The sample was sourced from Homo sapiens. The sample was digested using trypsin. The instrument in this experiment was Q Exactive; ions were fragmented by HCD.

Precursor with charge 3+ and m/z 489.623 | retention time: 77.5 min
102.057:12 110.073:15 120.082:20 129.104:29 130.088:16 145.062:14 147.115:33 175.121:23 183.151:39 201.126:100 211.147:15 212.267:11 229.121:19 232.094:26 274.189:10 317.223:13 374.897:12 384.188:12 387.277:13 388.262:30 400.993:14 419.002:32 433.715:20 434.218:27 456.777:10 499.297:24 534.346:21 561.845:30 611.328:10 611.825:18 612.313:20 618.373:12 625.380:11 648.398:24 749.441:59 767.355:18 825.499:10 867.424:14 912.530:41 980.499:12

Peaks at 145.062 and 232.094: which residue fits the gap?
With a residue mass of 87.032, serine (S) matches the gap of 87.032.

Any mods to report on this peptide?
None to report.

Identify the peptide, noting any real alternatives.
SGSLPLSSLTHVLR (0.99)

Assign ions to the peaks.
y8 (912.53); y10++ (561.85); b3 (232.09); y1 (175.12); imm. H (110.07); b2 (145.06); y3 (387.28); y11++ (618.37); y5 (625.38); y8++ (456.78); y7 (825.50)

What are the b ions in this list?
b2 and b3.